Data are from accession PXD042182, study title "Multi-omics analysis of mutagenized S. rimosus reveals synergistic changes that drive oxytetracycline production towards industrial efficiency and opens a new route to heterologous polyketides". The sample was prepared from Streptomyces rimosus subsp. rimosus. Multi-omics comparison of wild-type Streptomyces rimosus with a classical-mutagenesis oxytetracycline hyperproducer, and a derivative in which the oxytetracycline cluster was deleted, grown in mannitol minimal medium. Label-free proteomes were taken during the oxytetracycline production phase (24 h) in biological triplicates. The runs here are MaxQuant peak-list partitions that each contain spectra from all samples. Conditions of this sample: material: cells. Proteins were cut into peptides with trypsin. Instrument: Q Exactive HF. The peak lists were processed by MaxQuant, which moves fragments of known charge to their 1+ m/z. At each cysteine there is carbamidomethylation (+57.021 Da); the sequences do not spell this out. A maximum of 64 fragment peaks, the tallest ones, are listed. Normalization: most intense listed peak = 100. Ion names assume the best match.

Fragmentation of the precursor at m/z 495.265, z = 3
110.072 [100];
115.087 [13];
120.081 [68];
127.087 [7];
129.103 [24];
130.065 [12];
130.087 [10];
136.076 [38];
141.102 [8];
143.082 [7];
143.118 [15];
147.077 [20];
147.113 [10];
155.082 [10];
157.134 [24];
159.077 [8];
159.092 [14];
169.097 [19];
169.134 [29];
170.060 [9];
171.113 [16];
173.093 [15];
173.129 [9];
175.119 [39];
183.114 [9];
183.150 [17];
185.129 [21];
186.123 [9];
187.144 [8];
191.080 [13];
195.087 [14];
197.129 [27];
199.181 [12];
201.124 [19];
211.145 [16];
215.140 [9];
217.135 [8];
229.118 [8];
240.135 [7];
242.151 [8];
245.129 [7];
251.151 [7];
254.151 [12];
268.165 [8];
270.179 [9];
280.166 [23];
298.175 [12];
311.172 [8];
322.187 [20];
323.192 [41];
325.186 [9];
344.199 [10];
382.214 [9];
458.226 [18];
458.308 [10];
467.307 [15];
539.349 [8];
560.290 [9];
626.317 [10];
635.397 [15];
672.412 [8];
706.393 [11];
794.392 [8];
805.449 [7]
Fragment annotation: y2 +AG (147.08) | b2 +LA (185.13) | b5 +SAD (458.23) | b7 +PA (626.32) | b3-H2O (254.15) | b4-H2O (325.19) | a2 (157.13) | immonium F (120.08)
Possible identities:
1. LASADPAPFVPVTAAG 90%
Taxon: Streptomyces rimosus; Observed mass: 1482.773 Da